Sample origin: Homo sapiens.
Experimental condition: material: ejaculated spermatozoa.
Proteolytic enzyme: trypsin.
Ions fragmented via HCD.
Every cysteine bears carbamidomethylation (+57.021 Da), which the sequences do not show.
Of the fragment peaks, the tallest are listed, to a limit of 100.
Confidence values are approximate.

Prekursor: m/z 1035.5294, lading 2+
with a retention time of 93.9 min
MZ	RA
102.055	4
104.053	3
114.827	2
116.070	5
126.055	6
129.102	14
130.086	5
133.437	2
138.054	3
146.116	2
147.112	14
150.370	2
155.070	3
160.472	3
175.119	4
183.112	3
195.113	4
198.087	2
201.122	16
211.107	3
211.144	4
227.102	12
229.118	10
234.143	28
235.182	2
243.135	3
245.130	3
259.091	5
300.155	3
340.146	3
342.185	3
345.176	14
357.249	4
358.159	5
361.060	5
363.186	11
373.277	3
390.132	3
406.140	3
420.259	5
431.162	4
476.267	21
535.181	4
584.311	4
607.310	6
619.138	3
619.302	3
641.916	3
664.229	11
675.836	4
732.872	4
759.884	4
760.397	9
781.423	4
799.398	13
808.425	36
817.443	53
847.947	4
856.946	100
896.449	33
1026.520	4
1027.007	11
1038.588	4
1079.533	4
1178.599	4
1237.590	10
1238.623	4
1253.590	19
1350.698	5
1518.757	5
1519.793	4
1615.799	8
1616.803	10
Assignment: EVEPPPKDVFDPLMIESK 0.99
Calculated monoisotopic mass: 2069.0391 Da
Error: +2.5 ppm
Cleavages seen: 13 of 17
Protein match: Armadillo repeat-containing protein 3 (ARMC3, Q5W041)
Ion assignments:
* 856.946 = y15++
* 817.443 = y7+
* 808.425 = y14++
* 234.143 = y2+
* 476.267 = y4+
* 1253.590 = b11+
* 201.122 = a2+
* 129.102 = y1-H2O+
* 345.176 = y3-H2O+
* 147.112 = y1+
* 799.398 = y14-H2O++
* 227.102 = internal-EP
* 363.186 = y3+
* 1027.007 = prec-NH3++
* 229.118 = b2+
* 1616.803 = y14+ iso1
* 760.397 = b7-NH3+
* 1615.799 = y14+
* 607.310 = y5+
* 130.086 = y1-NH3+
* 1518.757 = y13+
* 420.259 = internal-PPPK
* 358.159 = b3+
* 675.836 = b12++
* 102.055 = a1+
* 195.113 = internal-PP
* 1026.520 = prec-H2O++
* 759.884 = y13++
* 1079.533 = y9+
* 584.311 = internal-PLMIE
* 1178.599 = y10+
* 211.144 = internal-PL
* 847.947 = y15-H2O++
* 104.053 = Imm-M
* 211.107 = b2-H2O+
* 245.130 = internal-LM
* 243.135 = internal-IE
* 342.185 = internal-PLM
* 340.146 = b3-H2O+